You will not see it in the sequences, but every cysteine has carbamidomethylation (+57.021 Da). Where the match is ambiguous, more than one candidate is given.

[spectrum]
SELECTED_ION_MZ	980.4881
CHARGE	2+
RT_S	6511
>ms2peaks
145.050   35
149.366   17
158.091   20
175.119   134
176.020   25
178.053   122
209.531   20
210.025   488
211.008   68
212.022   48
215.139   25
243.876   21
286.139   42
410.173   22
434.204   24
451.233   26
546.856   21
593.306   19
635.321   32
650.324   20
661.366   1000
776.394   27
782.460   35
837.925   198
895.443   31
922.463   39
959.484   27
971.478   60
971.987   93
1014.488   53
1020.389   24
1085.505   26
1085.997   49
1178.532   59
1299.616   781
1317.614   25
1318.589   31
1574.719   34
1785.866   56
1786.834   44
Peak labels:
175.119	y1 +R
451.233	y3 +FE
661.366	y5 +PI
776.394	y6 +D
1178.532	y10
837.925	y14^2
895.443	y15^2 +D
286.139	b3 +VAD
782.460	b7
1299.616	b12
1785.866	b16
158.091	y1-17
434.204	y3-17
1317.614	y11-17
971.478	parent-18^2
971.987	parent-17^2
Proposed peptides: {"VADINLRGESEDPIFER": 0.90}
Calculated mass: 1958.9698 Da; Share of listed intensity explained: 67%; Bonds covered: 7 of 16; Measured neutral mass: 1958.962 Da; Order not fixed by the main ion series: V1-A2, I4-R7, G8-E11, P13-I14, F15-E16

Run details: The sample was obtained from Arabidopsis thaliana. Sample conditions: material: seedlings, GFP immunoprecipitate. Peptides were generated by digestion with trypsin. Instrument | Q Exactive Plus.